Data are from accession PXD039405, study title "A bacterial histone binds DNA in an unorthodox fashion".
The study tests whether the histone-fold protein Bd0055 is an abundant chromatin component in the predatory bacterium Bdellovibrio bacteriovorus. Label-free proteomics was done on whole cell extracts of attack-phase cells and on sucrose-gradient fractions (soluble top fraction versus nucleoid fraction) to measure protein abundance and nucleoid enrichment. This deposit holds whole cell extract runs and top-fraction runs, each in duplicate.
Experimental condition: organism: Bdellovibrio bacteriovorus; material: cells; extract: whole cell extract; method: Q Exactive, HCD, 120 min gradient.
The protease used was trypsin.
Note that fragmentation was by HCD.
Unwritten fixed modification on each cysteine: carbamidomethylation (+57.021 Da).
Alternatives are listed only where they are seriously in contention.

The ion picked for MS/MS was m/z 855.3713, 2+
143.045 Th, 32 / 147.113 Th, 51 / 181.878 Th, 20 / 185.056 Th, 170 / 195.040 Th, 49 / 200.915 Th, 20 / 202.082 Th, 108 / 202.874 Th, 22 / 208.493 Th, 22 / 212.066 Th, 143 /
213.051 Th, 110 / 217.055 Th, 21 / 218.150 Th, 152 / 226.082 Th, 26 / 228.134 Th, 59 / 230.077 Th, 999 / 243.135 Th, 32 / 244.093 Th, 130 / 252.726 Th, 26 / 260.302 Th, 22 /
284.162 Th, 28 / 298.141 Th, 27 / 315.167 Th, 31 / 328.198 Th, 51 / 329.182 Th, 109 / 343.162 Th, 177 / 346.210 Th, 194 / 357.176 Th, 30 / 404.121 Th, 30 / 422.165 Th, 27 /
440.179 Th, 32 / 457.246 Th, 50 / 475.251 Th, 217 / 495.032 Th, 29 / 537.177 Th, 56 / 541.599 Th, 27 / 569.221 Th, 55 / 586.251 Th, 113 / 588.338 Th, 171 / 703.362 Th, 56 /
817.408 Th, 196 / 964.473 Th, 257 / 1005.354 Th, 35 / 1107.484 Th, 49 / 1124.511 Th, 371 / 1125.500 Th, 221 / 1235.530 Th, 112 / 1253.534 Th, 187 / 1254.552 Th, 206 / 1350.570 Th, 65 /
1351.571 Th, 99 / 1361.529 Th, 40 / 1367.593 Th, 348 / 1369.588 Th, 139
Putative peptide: DNINECFNDLEQAK
Match confidence: 90%
PTMs: only the fixed ones
Elemental formula: C70H108N20O28S
Share of listed intensity explained: 80%
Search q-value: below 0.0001
Protein: Biosynthetic arginine decarboxylase (speA, A0A1Z3NCA5)
Protein's organism: Bdellovibrio bacteriovorus
Precursor neutral mass: 1708.728 Da
Order taken from the database: D1-N2
Ions assigned: 147.113: y(1), 202.082: a(2), 212.066: b(2)-H2O, 213.051: b(2)-NH3, 218.150: y(2), 226.082: internal NE-H2O, 228.134: internal NI, 230.077: b(2), 243.135: internal LE, 244.093: internal NE, 315.167: a(3), 328.198: y(3)-H2O, 329.182: y(3)-NH3, 343.162: b(3), 346.210: y(3), 357.176: internal INE, 440.179: b(4)-NH3, 457.246: y(4)-H2O, 475.251: y(4), 537.177: internal CFND, 569.221: b(5)-NH3, 586.251: b(5), 588.338: y(5), 703.362: y(6), 817.408: y(7), 964.473: y(8), 1107.484: y(9)-NH3, 1124.511: y(9), 1235.530: y(10)-H2O, 1253.534: y(10), 1350.570: y(11)-NH3, 1351.571: y(11)-NH3+i, 1367.593: y(11)